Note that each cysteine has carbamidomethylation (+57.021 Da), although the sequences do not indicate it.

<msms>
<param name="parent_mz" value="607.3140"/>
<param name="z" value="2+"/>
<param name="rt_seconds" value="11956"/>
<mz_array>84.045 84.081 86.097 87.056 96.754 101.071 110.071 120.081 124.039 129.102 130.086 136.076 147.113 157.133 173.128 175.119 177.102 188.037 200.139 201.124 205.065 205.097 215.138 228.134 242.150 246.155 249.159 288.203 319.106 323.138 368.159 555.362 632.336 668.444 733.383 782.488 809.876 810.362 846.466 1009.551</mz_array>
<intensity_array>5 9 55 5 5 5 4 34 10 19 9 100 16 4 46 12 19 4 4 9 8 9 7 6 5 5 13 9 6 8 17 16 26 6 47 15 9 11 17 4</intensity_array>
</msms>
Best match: GFYLTGASELR
Confidence in the match: firm
Runners-up: none found
Chemical formula: C55H84N14O17 | Theoretical neutral mass: 1212.6139 Da | Precursor error: -0.4 ppm | Explained intensity: 58% | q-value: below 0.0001 | Order not shown by the fragments: G1-F2, G6-E9
Identified fragments:
* 175.12 = y1
* 288.20 = y2
* 632.34 = y6
* 733.38 = y7
* 846.47 = y8
* 205.10 = b2
* 368.16 = b3
* 177.10 = a2
* 215.14 = internal LT
* 84.05 = imm E-H2O
* 86.10 = imm L/I
* 120.08 = imm F
* 136.08 = imm Y

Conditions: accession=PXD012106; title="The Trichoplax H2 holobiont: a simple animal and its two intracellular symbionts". The sample material stems from Trichoplax sp. H2. The sample: material: whole animals. Cleavage enzyme: trypsin. Run on Q Exactive, fragmented with HCD.